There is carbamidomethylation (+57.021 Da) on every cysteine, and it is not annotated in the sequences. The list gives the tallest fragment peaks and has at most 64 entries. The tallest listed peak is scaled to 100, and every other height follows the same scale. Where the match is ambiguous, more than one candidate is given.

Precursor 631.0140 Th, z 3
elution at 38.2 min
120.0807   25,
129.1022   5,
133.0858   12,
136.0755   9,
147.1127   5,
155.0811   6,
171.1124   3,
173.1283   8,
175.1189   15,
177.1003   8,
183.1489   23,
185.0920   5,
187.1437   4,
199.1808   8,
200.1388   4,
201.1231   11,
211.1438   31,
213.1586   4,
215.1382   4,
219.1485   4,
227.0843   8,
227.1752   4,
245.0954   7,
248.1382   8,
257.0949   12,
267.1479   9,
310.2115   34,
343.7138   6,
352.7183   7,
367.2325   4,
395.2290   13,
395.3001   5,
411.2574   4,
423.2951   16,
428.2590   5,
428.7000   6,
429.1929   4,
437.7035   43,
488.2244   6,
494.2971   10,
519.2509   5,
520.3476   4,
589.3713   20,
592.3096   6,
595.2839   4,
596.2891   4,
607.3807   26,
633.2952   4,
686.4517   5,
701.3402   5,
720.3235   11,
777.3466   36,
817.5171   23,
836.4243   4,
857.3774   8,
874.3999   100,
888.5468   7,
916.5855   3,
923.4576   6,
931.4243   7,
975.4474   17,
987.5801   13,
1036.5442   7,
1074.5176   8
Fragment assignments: y(8) (874.3999) | y(8)^2+ (437.7035) | y(7) (777.3466) | b(3) (310.2115) | b(2) (211.1438) | b(6) (607.3807) | a(2) (183.1489) | b(8) (817.5171) | b(6)-H2O (589.3713) | y(9) (975.4474) | b(4) (423.2951) | y(1) (175.1189) | int LPSP (395.2290) | int VT (201.1231) | y(6) (720.3235) | int PSPLV (494.2971) | y(8)-NH3 (857.3774) | int VT-CO (173.1283) | y(10) (1074.5176) | y(9)^2+ (488.2244) | int PG (155.0811) | y(8)-H2O^2+ (428.7000) | y(4) (519.2509) | a(4) (395.3001) | int PS (185.0920) | int LV (213.1586) | y(5) (633.2952) | y(8)-NH3^2+ (429.1929) | b(5) (520.3476) | int PLVT (411.2574) | b(9) (916.5855)
ID: PLVLPSPLVTPGSNSQER 0.99
PTMs: none
Calculated mass: 1890.0211 Da
Share of listed intensity explained: 69%
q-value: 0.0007
Protein match: Serine/threonine-protein phosphatase 1 regulatory subunit 10 (PPP1R10, Q96QC0)
Residues the ladder does not order: P1-L2, P7-L8, S15-E17

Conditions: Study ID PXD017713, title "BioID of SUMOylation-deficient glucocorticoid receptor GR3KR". The sample comes from Homo sapiens. Experimental condition: strain: Flp-In 293 T-REx; material: cells; genotype: BirA*-GR3KR SUMOylation-deficient glucocorticoid receptor (K277,293,703R), tetracycline-inducible; treatment: dexamethasone; time: 6 h; extract: Strep-Tactin biotin pull-down. The sample was digested using trypsin. Which instrument and fragmentation? LTQ Orbitrap Elite and HCD.